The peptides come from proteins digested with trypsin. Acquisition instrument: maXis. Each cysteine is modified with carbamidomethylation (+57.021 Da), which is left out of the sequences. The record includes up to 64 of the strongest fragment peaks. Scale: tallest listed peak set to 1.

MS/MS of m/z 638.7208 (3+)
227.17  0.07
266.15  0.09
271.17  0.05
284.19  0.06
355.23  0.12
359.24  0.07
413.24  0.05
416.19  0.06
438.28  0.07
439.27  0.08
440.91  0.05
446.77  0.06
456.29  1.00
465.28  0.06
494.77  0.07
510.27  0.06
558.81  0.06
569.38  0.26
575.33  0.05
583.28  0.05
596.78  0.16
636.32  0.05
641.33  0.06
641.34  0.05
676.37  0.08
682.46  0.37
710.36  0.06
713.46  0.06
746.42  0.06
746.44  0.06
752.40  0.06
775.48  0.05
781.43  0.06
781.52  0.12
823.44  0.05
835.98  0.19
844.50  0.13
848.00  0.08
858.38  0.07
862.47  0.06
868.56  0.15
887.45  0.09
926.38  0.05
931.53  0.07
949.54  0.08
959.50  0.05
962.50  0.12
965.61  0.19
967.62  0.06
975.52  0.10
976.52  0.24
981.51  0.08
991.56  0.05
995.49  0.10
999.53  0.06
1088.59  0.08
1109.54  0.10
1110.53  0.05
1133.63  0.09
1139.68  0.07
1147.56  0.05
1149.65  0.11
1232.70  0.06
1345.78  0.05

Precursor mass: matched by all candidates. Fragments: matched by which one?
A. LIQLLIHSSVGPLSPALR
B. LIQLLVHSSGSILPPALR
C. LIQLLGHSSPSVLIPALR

The answer is C. b and y ions matched in the spectrum: 5 for A, 5 for B and 16 for C.

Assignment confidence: secure
Annotated peaks: y4 456.29; y6 682.46; y5 569.38; y9 965.61; y16-NH3²⁺ 835.98; y8 868.56; y16²⁺ 844.50; y7 781.52; b3 355.23; b11 1133.63; b9 949.54; y4-NH3 439.27; y11 1139.68; y3 359.24; b9-H2O 931.53; b2 227.17; y4-H2O 438.28; b12 1232.70; LLG internal 284.19; b7 775.48; b13 1345.78